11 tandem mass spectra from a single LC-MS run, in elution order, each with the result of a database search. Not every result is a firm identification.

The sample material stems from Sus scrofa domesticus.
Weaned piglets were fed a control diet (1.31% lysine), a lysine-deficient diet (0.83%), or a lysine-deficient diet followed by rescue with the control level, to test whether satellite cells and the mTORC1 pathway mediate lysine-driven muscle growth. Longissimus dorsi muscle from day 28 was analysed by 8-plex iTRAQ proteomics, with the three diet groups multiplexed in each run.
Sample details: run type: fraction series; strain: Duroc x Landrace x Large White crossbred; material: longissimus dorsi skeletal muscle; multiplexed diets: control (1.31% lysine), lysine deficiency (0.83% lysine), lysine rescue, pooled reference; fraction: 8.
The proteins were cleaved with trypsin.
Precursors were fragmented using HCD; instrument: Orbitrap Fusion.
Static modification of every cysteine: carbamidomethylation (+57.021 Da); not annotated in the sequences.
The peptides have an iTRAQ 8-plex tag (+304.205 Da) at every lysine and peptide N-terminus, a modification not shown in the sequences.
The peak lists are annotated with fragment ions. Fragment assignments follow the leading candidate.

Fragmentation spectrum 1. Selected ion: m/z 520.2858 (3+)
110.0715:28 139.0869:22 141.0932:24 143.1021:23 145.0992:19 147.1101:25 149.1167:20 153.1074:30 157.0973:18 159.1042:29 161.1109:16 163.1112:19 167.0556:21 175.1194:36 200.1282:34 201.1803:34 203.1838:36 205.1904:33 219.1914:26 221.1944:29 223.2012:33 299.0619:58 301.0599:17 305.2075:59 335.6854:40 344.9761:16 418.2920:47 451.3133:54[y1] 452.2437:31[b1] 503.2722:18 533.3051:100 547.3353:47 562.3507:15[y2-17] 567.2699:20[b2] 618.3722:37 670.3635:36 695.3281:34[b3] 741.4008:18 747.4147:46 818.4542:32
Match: M(ox)DQITAQK
Probability: 0.85
Runners-up: none
Taxon: Sus scrofa

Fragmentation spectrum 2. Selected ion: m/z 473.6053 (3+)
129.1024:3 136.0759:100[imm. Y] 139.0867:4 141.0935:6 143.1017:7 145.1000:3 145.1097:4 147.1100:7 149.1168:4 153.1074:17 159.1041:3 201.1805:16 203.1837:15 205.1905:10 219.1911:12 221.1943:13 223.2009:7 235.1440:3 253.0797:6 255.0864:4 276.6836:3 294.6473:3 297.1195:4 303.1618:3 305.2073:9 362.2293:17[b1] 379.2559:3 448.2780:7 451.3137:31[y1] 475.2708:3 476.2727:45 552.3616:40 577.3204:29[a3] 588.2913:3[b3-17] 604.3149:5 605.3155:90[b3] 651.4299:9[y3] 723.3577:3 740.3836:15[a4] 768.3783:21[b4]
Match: GQDYLSK
Probability: 0.80
Runners-up: none

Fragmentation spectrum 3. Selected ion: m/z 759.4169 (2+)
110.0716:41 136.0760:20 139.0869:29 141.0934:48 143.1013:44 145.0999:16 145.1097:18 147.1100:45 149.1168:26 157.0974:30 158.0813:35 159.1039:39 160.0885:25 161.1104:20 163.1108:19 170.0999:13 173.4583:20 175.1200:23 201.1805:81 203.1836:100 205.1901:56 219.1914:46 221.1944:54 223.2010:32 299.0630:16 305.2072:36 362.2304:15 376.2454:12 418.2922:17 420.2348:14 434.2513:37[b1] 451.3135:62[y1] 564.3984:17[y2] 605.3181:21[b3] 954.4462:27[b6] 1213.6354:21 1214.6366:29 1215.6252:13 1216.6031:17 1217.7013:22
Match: EGNFSDLK
Probability: 0.90
Runners-up: none

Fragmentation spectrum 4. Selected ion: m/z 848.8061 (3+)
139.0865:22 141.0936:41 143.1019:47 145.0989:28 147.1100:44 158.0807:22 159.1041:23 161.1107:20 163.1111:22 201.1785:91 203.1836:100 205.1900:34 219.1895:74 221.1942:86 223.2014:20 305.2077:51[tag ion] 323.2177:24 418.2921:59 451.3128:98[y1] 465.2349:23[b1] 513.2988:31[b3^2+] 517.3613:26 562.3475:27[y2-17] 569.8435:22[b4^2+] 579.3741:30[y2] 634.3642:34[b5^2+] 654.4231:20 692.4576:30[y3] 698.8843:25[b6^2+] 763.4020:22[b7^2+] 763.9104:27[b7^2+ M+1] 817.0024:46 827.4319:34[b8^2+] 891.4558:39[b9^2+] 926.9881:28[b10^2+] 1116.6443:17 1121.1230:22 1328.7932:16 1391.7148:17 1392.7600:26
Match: CKQLEEEQQALQK
Probability: 0.99
Runners-up: none

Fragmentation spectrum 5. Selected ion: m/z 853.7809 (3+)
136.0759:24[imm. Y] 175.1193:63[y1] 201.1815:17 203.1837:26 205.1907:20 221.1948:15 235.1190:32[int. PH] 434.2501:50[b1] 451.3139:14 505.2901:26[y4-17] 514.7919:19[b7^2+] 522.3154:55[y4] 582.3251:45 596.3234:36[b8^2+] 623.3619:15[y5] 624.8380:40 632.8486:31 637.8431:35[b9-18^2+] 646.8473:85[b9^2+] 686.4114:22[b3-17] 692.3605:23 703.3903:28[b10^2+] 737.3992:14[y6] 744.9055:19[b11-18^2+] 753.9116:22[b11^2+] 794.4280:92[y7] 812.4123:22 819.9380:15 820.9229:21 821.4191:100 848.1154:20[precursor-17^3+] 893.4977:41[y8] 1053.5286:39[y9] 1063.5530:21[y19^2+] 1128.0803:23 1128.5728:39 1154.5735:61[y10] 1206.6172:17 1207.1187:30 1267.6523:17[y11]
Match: EIRPGGNYTITCVGNTPHLR
Probability: 0.99
Runners-up: none

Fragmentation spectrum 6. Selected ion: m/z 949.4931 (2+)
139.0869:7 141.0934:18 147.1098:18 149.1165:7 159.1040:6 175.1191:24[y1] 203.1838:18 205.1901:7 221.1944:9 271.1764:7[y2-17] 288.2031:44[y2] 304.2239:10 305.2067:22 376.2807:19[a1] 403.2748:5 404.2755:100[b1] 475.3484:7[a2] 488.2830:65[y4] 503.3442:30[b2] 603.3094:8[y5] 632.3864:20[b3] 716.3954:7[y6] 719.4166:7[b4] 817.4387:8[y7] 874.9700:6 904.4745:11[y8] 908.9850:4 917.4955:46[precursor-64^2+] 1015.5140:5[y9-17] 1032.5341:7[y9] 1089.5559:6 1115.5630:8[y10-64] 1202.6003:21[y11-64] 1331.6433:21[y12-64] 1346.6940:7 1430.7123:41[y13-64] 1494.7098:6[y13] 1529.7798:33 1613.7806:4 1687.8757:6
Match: VVESM(ox)QSTLDAEIR
Probability: 0.99
Runners-up: none

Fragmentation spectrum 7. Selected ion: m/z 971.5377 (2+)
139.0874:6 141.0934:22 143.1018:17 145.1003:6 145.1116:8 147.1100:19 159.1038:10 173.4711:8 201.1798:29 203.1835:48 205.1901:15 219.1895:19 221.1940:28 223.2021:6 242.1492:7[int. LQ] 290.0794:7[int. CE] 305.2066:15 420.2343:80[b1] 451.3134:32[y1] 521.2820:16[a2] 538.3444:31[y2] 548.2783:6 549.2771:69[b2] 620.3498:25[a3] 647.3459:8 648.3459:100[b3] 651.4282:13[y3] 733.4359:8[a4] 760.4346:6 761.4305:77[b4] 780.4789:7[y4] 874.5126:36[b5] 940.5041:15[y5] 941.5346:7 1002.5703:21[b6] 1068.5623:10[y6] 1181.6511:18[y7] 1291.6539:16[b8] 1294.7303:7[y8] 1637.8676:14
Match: DEVILQCEISK
Probability: 0.99
Runners-up: none

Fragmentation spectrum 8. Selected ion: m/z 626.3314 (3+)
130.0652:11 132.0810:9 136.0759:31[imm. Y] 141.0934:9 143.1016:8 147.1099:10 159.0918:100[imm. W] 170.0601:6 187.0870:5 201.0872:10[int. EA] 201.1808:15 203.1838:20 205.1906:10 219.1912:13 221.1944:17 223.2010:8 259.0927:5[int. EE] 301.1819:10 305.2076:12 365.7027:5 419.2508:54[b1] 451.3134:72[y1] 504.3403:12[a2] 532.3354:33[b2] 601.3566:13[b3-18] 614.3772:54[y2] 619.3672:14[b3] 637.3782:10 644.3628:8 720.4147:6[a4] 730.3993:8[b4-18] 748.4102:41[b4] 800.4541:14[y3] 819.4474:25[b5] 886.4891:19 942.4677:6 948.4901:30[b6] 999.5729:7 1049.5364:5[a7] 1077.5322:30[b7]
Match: NISEAEEWYK
Probability: 0.99
Runners-up: none

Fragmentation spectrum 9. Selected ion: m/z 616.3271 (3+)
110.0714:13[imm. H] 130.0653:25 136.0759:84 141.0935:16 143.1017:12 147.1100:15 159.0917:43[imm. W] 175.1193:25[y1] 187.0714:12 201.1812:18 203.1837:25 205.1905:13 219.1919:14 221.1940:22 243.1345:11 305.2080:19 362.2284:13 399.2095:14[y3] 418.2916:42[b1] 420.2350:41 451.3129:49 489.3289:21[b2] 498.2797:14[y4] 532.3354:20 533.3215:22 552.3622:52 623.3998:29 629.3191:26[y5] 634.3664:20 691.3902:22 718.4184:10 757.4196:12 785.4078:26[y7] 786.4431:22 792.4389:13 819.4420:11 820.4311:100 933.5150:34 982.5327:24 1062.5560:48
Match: LAQSNGWGVMVSHR isolated at M+1
Probability: 0.90
Runners-up: none

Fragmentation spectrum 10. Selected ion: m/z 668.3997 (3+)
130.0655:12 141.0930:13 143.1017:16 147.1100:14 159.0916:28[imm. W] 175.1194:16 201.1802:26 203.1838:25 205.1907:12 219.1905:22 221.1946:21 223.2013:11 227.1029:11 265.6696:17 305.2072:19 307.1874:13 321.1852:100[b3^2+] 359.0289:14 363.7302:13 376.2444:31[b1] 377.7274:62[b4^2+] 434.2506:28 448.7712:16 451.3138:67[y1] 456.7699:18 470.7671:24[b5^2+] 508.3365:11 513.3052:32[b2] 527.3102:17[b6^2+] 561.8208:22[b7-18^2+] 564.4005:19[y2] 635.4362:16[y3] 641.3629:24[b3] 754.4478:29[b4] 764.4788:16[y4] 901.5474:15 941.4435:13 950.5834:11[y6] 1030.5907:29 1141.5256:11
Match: AHQLWLSVEALK
Probability: 0.99
Runners-up: none

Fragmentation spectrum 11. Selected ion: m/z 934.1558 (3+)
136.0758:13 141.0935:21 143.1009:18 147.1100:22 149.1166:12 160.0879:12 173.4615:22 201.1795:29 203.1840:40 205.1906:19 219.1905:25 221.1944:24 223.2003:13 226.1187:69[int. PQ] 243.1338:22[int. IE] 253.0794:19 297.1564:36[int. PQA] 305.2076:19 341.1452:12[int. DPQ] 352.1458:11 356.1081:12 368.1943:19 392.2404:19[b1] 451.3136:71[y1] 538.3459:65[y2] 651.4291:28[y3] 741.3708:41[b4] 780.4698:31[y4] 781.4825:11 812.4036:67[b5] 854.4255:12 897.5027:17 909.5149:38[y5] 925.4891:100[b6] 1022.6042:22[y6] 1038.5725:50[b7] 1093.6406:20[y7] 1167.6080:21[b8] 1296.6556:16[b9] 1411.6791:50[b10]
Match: SFSDALIEEDPQAALEELSK
Probability: 0.99
Runners-up: none